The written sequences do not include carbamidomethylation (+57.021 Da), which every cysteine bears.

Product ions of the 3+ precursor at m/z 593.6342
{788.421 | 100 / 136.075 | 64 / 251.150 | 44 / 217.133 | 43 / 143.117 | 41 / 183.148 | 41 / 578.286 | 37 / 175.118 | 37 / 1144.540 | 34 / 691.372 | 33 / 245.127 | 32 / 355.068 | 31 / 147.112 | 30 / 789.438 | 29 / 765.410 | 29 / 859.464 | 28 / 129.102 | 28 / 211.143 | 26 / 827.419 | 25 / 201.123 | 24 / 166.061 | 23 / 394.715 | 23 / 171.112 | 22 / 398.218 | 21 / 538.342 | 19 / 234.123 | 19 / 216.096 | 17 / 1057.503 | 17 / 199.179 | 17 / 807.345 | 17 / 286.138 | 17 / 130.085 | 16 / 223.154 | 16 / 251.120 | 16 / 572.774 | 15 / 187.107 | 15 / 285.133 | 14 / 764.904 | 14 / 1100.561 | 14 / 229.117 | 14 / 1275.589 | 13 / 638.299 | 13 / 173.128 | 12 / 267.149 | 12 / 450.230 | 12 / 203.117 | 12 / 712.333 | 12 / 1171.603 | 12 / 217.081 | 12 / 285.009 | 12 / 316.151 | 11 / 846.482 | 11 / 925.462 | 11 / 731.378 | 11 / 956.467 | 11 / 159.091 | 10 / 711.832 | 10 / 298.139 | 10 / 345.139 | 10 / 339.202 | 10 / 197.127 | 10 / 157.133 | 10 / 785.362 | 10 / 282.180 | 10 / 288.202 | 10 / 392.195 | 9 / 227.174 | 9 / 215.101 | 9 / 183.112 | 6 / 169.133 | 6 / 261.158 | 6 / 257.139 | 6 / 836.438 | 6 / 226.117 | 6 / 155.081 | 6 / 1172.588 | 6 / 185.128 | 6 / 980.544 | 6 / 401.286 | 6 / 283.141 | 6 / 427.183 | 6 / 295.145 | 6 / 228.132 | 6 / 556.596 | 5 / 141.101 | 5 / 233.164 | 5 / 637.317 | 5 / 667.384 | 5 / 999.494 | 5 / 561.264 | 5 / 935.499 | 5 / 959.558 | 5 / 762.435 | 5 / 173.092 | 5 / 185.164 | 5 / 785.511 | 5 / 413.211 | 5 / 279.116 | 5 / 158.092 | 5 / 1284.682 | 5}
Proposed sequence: SQEVTDFLAPLQTSSR
Confidence: 0.99
Could also be: none close
Modified residues: none; Elemental formula: C76H123N21O28; Theoretical neutral mass: 1777.8846 Da; Share of listed intensity explained: 26%; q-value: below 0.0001; Protein's organism: Mus musculus; Neutral mass: 1777.881 Da
Labelled peaks: 158.09 [y1-NH3+], 175.12 [y1+], 216.10 [b2+], 245.13 [y2-NH3+], 282.18 [internal-LAP], 298.14 [internal-VTD-H2O], 316.15 [internal-VTD], 339.20 [internal-PLQ], 345.14 [b3+], 394.72 [y7++], 427.18 [b4-NH3+], 450.23 [y4+], 561.26 [y5-NH3+], 578.29 [y5+], 691.37 [y6+], 788.42 [y7+], 807.35 [b7+], 859.46 [y8+]

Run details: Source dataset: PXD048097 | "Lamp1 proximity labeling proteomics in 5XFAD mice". Organism(s): Mus musculus. Recorded for this sample: treatment: proximity labeling with Lamp1 bait. Proteins were proteolysed with trypsin. Note that the data were acquired on Q Exactive with HCD fragmentation.